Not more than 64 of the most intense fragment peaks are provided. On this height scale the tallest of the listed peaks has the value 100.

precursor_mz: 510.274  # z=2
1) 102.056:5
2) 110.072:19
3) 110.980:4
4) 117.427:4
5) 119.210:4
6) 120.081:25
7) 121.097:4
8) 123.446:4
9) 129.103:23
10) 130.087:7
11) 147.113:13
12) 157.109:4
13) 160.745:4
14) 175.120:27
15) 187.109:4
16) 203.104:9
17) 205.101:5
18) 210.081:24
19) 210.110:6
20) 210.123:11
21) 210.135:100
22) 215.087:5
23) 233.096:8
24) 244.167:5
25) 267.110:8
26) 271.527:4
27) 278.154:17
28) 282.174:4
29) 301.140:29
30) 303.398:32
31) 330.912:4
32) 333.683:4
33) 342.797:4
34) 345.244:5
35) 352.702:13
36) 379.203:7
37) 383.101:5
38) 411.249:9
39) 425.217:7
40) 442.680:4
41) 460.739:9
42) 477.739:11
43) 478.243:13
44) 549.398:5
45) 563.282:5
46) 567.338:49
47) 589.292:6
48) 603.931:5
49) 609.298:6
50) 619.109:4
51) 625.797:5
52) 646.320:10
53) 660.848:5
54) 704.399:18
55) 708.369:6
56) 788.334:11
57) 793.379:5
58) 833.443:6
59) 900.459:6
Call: VSEHGVVHR [99%]
Modifications: none; Elemental formula: C43H70N16O13; Explained intensity: 26%; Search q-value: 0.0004; Protein match: Small ribosomal subunit protein bS6m (mRpS6, Q9VZD5); Position in protein: 51-59; Observed mass: 1018.533 Da
Labelled peaks:
| m/z | ion |
|---|---|
| 567.338 | y5 |
| 175.120 | y1 |
| 110.072 | imm(H) |
| 704.399 | y6 |
| 352.702 | y6 2+ |
| 411.249 | y3 |
| 460.739 | y8 2+ |
| 708.369 | b7 |
| 609.298 | b6 |
| 833.443 | y7 |
| 102.056 | imm(E) |
| 187.109 | b2 |
| 157.109 | y1-H2O |

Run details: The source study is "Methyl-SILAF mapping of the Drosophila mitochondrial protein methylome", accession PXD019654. The sample was taken from Drosophila melanogaster. Digested with trypsin. Which fragmentation method? HCD.